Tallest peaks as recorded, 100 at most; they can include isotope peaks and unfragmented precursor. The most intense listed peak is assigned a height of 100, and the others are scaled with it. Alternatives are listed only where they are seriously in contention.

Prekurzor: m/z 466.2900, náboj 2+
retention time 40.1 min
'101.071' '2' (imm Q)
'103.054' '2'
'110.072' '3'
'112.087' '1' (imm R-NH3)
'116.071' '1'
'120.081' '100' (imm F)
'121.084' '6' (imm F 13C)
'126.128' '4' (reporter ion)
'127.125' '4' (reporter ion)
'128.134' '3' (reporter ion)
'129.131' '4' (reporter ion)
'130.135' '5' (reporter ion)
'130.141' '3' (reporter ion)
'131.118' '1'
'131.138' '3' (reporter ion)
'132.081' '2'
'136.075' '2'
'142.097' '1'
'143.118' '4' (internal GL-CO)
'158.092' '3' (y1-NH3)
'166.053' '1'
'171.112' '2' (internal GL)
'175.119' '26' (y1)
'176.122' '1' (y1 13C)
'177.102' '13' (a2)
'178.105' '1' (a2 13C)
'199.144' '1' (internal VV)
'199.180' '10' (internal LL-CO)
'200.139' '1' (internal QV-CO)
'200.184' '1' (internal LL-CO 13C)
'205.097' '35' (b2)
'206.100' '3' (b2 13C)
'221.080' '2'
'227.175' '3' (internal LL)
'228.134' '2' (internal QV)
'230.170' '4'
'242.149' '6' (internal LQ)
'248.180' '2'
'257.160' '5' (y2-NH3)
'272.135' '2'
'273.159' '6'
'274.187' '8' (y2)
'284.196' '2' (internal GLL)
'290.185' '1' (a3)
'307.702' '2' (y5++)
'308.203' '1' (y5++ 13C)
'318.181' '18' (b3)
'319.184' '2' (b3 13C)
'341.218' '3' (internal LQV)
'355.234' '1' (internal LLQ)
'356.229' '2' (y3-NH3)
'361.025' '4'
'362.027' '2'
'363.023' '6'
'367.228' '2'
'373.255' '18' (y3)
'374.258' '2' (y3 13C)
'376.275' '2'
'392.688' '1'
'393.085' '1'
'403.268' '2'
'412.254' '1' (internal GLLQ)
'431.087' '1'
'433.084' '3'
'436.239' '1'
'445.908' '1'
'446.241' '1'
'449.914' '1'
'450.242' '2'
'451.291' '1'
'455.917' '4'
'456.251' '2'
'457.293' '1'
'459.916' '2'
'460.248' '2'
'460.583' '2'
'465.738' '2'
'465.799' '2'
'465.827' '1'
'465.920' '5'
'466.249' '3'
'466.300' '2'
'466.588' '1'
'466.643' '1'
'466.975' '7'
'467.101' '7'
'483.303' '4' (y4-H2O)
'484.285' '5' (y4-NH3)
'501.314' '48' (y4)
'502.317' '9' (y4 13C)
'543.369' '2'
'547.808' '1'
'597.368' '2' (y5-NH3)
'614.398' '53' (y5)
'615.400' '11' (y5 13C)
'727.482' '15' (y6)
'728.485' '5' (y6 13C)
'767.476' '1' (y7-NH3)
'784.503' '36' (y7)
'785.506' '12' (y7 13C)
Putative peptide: FGLLQVVR (high, 99%)
Elemental formula: C44H74N12O10
Theoretical neutral mass: 930.5651 Da
Precursor mass error: +0.4 ppm
Explained intensity: 83%
Bonds covered: 7 of 7
Measured neutral mass: 930.565 Da
Residues the ladder does not order: none

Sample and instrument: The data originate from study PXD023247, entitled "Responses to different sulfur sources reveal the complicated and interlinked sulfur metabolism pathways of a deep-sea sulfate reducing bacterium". The sample was prepared from Oceanidesulfovibrio marinus. Recorded for this sample: run type: fraction series; strain: CS1; material: cells. The protease here was trypsin. How were the spectra acquired? On Q Exactive Plus, using HCD.